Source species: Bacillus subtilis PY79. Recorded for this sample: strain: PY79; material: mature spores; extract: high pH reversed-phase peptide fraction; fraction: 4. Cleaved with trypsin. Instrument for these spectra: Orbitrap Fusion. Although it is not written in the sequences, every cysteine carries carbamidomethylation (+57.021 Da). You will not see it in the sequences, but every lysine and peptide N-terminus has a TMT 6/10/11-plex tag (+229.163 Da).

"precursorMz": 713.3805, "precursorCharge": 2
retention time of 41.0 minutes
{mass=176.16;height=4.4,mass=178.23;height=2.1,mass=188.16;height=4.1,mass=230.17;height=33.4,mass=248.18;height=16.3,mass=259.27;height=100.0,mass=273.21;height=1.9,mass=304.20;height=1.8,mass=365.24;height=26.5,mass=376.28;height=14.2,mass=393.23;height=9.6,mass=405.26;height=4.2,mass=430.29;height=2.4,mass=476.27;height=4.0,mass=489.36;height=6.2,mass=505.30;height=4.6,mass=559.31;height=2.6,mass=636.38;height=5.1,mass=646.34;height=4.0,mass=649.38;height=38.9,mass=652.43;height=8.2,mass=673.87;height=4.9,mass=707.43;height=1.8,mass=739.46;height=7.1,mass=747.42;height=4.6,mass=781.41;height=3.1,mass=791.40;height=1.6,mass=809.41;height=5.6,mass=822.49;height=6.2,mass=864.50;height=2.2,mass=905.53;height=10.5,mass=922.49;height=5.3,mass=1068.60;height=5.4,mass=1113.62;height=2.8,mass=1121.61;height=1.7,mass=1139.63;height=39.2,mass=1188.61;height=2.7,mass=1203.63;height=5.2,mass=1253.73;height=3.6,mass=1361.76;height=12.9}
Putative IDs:
1) YM[Oxidation]M[Oxidation]SYLK: 0.99
Modified residues: oxidation on M2 and oxidation on M3
Chemical formula: C59[13C]8H106N10[15N]2O17S2
Theoretical neutral mass: 1424.7449 Da
Precursor error: +1.1 ppm
Cleavages seen: 5 of 6
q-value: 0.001
Measured neutral mass: 1424.746 Da
Stretches of unproven order: none
Matched peaks:
{mass=176.16;height=4.4 ?,mass=178.23;height=2.1 ?,mass=188.16;height=4.1 ?,mass=230.17;height=33.4 intact tag,mass=248.18;height=16.3 ?,mass=259.27;height=100.0 ?,mass=273.21;height=1.9 ?,mass=304.20;height=1.8 ?,mass=365.24;height=26.5 a1,mass=376.28;height=14.2 y1,mass=393.23;height=9.6 b1,mass=405.26;height=4.2 ?,mass=430.29;height=2.4 ?,mass=476.27;height=4.0 b2-CH4SO,mass=489.36;height=6.2 y2,mass=505.30;height=4.6 ?,mass=559.31;height=2.6 ?,mass=636.38;height=5.1 ?,mass=646.34;height=4.0 ?,mass=649.38;height=38.9 ?,mass=652.43;height=8.2 y3,mass=673.87;height=4.9 ?,mass=707.43;height=1.8 ?,mass=739.46;height=7.1 y4,mass=747.42;height=4.6 ?,mass=781.41;height=3.1 ?,mass=791.40;height=1.6 ?,mass=809.41;height=5.6 ?,mass=822.49;height=6.2 y5-CH4SO,mass=864.50;height=2.2 ?,mass=905.53;height=10.5 ?,mass=922.49;height=5.3 ?,mass=1068.60;height=5.4 ?,mass=1113.62;height=2.8 ?,mass=1121.61;height=1.7 ?,mass=1139.63;height=39.2 ?,mass=1188.61;height=2.7 ?,mass=1203.63;height=5.2 ?,mass=1253.73;height=3.6 ?,mass=1361.76;height=12.9 ?}